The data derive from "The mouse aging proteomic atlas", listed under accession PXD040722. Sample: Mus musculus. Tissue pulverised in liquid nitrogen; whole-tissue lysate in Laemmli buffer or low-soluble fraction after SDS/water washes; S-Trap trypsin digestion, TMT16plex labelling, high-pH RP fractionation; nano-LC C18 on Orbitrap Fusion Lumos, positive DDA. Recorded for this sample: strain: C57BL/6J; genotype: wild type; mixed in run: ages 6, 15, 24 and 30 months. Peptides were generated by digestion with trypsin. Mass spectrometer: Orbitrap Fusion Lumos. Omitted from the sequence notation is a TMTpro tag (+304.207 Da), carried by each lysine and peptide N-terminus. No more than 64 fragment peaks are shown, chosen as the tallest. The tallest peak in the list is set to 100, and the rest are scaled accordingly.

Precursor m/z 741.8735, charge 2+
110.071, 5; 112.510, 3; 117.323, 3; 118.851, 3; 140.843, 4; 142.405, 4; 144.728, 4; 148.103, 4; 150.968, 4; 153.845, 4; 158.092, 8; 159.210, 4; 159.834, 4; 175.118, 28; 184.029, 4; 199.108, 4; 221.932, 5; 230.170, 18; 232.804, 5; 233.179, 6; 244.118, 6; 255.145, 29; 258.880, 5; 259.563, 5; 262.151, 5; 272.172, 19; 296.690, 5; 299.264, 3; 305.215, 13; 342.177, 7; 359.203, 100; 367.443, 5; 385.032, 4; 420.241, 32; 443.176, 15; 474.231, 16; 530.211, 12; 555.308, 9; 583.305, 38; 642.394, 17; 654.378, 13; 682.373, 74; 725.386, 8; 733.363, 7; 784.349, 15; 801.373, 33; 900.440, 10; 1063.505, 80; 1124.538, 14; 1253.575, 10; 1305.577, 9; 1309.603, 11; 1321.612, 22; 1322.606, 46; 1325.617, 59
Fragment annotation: 158.092 -> y1-NH3, 175.118 -> y1, 199.108 -> internal PT, 255.145 -> y2-NH3, 272.172 -> y2, 305.215 -> whole tag, 342.177 -> y3-NH3, 359.203 -> y3, 420.241 -> b1, 443.176 -> internal PTED, 474.231 -> y4, 530.211 -> internal PTEDS, 555.308 -> a2, 583.305 -> b2, 654.378 -> a3, 682.373 -> b3, 733.363 -> p-NH3 2+, 784.349 -> y7-NH3, 801.373 -> y7, 900.440 -> y8, 1063.505 -> y9, 1124.538 -> b7
Peptide candidates:
1) DYVPTEDSPR (99%)
Modifications: only the fixed ones | Error: +0.1 ppm | Matched intensity: 65% | Bond coverage: 7 of 9 | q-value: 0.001 | Protein match: Myomesin-1 (Myom1, Q62234) | Position in protein: 1156-1165 | Measured neutral mass: 1481.732 Da